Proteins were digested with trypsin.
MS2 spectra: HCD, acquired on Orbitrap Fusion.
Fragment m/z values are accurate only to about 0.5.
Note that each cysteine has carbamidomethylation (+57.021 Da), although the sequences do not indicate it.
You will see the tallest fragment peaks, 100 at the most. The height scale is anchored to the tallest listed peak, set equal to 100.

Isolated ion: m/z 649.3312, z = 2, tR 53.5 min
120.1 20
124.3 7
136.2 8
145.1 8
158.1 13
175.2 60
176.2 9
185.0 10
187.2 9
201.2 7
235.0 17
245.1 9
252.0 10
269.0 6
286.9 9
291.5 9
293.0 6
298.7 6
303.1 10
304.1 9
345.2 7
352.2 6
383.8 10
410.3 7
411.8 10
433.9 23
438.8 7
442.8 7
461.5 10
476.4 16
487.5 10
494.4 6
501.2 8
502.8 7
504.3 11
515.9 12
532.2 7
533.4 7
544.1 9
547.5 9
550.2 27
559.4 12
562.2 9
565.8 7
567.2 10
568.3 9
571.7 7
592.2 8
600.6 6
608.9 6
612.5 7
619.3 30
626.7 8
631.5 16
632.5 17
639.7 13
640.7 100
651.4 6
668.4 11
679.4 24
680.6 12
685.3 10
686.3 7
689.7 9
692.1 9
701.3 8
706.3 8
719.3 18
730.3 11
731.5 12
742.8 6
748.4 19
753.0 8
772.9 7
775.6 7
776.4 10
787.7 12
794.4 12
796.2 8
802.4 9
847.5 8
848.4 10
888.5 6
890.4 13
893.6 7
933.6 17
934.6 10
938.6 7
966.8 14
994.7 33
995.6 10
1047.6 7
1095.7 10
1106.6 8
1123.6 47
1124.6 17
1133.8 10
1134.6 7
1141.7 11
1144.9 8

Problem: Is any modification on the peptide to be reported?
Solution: None.

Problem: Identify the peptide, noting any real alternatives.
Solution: FSLRDEVFER
Certainty: 0.99

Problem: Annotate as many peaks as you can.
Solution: y(1)-NH3 158.1; y(1) 175.2; b(2) 235.0; a(4) 476.4; b(4) 504.3; y(4) 550.2; b(5) 619.3; parent-H2O++ 640.7; y(5) 679.4; b(6) 748.4; y(6)-H2O 776.4; y(6) 794.4; b(7) 847.5; b(8) 994.7; b(8) isotope 995.6; b(9)-NH3 1106.6; b(9) 1123.6; b(9) isotope 1124.6

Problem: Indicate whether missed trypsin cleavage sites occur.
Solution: Count: 1. Location: after R4.

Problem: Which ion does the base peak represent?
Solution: m/z 640.7 represents parent-H2O++, namely the whole peptide after loss of water.